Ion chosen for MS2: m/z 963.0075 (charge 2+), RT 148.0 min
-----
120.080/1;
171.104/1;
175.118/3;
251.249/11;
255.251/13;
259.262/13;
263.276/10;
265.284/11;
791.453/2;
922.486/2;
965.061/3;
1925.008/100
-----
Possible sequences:
1) (tmtpro)-SGTLQPDAVLDFMAR [possible, 60%]
2) something unlisted [possible, 40%]
Explained peaks:
-----
120.080/1 imm F;
171.104/1 n/a;
175.118/3 y1;
251.249/11 n/a;
255.251/13 n/a;
259.262/13 n/a;
263.276/10 n/a;
265.284/11 n/a;
791.453/2 b5;
922.486/2 y8;
965.061/3 n/a;
1925.008/100 p
-----

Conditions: Derived from Cricetulus griseus. Sample details: run type: fraction series; strain: CHO-K1 GS; material: cells; extract: tryptic peptides, high pH reversed-phase fraction; fraction: fraction 3. Digest: trypsin. Measured on timsTOF Pro.